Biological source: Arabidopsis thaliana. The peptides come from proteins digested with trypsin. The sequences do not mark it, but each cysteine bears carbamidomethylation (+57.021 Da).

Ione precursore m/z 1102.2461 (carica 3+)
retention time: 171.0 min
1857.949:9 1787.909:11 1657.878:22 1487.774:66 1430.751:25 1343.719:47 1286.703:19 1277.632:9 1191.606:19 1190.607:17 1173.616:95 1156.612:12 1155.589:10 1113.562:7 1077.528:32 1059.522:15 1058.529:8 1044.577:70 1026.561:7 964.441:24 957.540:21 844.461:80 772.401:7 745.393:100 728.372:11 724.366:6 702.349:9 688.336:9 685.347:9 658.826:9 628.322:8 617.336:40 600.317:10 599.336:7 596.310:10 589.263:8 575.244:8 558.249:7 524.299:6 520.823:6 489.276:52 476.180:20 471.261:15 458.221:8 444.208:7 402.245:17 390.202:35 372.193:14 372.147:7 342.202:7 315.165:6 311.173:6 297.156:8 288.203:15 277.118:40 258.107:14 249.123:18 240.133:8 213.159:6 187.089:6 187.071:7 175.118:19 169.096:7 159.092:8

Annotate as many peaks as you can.
y1 at 175.118 | y2 at 288.203 | y3 at 402.245 | y5 at 617.336 | y6 at 745.393 | y7 at 844.461 | y8 at 957.540 | y9 at 1044.577 | y10 at 1173.616 | y11 at 1286.703 | y12 at 1343.719 | y13 at 1430.751 | y14 at 1487.774 | y16 at 1657.878 | y18 at 1857.949 | b2 at 277.118 | b3 at 390.202 | b8 at 964.441 | b9 at 1077.528 | b10 at 1190.607 | b11 at 1277.632 | y6-NH3 at 728.372 | y9-H2O at 1026.561 | b3-H2O at 372.193 | b4-H2O at 471.261 | b9-H2O at 1059.522 | a2 at 249.123 | int. EG at 187.071 | int. IV at 213.159 | int. AEG at 258.107 | int. SNL-H2O at 297.156 | int. SNL at 315.165 | int. LDL at 342.202 | int. CSLD at 476.180 | b10 13C at 1191.606

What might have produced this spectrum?
EFIVCSLDLLSGLAEGLGSGIESLVQQSNLR (0.99)

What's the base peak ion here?
The ion at m/z 745.393 is y6, corresponding to the last 6 residues (QQSNLR), charge 1+.

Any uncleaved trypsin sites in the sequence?
No site was missed.